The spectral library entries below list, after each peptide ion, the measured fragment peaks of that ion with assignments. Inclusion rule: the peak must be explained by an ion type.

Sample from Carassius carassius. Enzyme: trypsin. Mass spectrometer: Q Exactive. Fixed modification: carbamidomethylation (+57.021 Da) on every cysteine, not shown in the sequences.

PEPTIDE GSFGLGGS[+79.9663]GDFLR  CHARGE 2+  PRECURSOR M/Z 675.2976
171.113/455 <int GL>;
175.120/601 <y1>;
274.117/641 <b3-H2O>;
349.149/860 <b4>;
435.271/923 <y3>;
733.355/1331 <y7-H3PO4>;
790.383/10000 <y8-H3PO4>;
888.359/991 <y8>;
903.470/1001 <y9-H3PO4>;
960.484/3989 <y10-H3PO4>;
1058.464/1108 <y10>
Confidence: 99%